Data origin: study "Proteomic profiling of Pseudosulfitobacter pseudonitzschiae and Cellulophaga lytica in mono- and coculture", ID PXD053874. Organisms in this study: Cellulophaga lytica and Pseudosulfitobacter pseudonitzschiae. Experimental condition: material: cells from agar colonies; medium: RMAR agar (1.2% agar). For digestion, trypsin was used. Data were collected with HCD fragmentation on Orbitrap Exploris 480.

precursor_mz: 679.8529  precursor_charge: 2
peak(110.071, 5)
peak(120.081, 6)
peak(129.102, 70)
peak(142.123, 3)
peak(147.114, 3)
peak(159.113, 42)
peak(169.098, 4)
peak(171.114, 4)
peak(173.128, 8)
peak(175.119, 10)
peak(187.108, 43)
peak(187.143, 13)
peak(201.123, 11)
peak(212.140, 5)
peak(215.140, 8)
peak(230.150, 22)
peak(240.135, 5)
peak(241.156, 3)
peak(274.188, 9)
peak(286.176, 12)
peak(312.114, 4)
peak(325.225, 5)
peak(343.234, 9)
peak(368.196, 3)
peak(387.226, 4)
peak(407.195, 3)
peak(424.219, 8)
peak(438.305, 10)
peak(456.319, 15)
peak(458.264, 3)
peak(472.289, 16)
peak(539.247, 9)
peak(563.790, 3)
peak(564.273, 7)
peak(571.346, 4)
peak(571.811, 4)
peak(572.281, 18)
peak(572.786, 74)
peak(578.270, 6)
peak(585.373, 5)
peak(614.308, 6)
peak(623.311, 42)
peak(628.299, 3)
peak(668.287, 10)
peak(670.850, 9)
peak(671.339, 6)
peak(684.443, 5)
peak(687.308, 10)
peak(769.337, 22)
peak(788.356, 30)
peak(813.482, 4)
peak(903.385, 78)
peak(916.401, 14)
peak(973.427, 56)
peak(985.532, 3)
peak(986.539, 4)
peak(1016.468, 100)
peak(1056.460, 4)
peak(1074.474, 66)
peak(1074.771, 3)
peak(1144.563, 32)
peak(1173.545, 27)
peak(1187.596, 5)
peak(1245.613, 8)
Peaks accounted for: y8 1016.468, y7 903.385, y9++ 572.786, y10++ 623.311, y9 1144.563, y6 788.356, internal-TK 230.150, y4 572.281, b4 456.319, a2 187.143, b5++ 286.176, y5 687.308, b4-H2O 438.305, y1 175.119, b3 343.234, prec-H2O++ 670.850, b2 215.140, y10 1245.613, y9-NH3++ 564.273, y10-H2O++ 614.308, prec-NH3++ 671.339, immonium F 120.081, b3-H2O 325.225, internal-TK-H2O 212.140, b5 571.346, internal-TKLD 458.264
Candidate peptides: {"ITKLDTDYFSR": "secure, 99%"}
PTMs: none | Calculated monoisotopic mass: 1357.6878 Da | Matched intensity: 52% | Protein: Peptidase M14 carboxypeptidase A (Celly_0132, F0RG07) | Residues: 635-645 | Protein's organism: Cellulophaga lytica | Observed mass: 1357.691 Da